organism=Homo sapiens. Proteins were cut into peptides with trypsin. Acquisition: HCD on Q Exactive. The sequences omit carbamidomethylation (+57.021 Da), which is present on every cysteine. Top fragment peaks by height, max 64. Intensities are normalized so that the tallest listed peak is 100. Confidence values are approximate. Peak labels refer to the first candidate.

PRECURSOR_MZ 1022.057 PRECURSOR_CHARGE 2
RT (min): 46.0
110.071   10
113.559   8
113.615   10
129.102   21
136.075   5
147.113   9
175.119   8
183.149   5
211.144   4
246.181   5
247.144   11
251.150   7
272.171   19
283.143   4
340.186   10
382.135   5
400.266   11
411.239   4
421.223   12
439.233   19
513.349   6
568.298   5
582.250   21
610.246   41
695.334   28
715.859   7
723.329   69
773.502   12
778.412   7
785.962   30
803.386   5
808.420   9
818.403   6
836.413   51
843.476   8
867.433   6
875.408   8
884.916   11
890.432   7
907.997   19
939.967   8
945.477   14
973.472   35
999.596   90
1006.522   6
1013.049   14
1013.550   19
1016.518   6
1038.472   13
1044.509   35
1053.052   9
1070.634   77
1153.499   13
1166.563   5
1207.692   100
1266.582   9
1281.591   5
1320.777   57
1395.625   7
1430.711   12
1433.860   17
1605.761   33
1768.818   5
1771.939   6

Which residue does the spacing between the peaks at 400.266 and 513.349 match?
They sit 113.083 apart, and that matches leucine or isoleucine (L/I) (residue mass 113.084).

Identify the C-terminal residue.
Arginine (R).

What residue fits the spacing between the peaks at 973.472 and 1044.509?
The gap equals 71.037 and corresponds to alanine (A), which has a residue mass of 71.037.

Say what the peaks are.
| m/z | ion |
|---|---|
| 175.12 | y1 +R |
| 272.17 | y2 +P |
| 400.27 | y3 +K |
| 513.35 | y4 +I |
| 773.50 | y6 +FI |
| 999.60 | y8 +PE |
| 1070.63 | y9 +A |
| 1207.69 | y10 +H |
| 1320.78 | y11 +L |
| 1433.86 | y12 +L |
| 785.96 | y13²⁺ +H |
| 843.48 | y14²⁺ +D |
| 908.00 | y15²⁺ +E |
| 610.25 | b5 |
| 723.33 | b6 +L |
| 836.41 | b7 +L |
| 973.47 | b8 +H |
| 1044.51 | b9 +A |
| 1771.94 | b15 |
| 818.40 | b7-H2O |
| 582.25 | a5 |
| 695.33 | a6 |
| 808.42 | a7 |
| 945.48 | a8 |
| 1016.52 | a9 |
| 1013.05 | parent-H2O²⁺ |
| 251.15 | int. HL |
| 382.14 | int. EDH |
| 110.07 | Imm-H |
| 1013.55 | parent-H2O²⁺+i |

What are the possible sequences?
LN(+0.98)EDHLLHAPEFIIKPR
Estimated confidence: secure, 98%